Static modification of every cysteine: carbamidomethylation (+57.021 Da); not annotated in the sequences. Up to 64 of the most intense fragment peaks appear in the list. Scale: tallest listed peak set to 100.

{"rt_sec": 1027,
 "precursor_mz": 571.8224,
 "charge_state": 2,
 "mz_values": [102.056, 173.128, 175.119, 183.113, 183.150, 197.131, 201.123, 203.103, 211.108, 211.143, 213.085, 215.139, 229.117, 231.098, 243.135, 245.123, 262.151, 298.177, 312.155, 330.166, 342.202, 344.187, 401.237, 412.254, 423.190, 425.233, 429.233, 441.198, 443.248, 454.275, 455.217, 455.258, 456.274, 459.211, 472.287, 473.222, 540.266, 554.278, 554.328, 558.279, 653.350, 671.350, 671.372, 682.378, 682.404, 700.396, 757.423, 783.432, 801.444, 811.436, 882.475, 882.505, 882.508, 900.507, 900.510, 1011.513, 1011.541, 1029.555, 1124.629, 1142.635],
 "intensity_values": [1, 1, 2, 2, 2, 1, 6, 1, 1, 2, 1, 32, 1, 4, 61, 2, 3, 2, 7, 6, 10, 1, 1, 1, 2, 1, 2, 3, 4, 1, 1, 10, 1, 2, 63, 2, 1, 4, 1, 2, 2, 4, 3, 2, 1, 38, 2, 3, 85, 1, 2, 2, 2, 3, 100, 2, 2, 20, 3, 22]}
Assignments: 173.128 is internal VT-CO, 175.119 is y1, 183.113 is internal VT-H2O, 183.150 is internal PI-CO, 201.123 is internal VT, 203.103 is internal TE-CO, 211.108 is internal EV-H2O, 211.143 is internal PI, 213.085 is internal TE-H2O, 215.139 is a2, 229.117 is internal EV, 231.098 is internal TE, 243.135 is b2, 245.123 is y2-NH3, 262.151 is y2, 298.177 is internal PIS, 312.155 is internal EVT-H2O, 330.166 is internal EVT, 342.202 is b3, 429.233 is internal VTEV, 443.248 is b4, 454.275 is y4-H2O, 455.258 is y4-NH3, 459.211 is internal EVTE, 472.287 is y4, 554.278 is b5-H2O, 554.328 is y5-NH3, 653.350 is b6-H2O, 700.396 is y6, 783.432 is y7-H2O, 801.444 is y7, 882.505 is y8-H2O, 900.510 is y8, 1011.541 is y9-H2O, 1029.555 is y9, 1142.635 is prec
Proposed peptide: IEVTEVPISR
Estimated probability: 0.99
Next best: none
Chemical formula: C50H87N13O17 | Precursor mass error: -3.5 ppm | Bonds covered: 7 of 9 | Order not fixed by the main ion series: E5-V6, P7-I8

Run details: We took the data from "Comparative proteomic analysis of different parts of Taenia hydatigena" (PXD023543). Sample from Taenia hydatigena. The protein sample was treated with trypsin for digestion. The peptides were measured on TripleTOF 5600.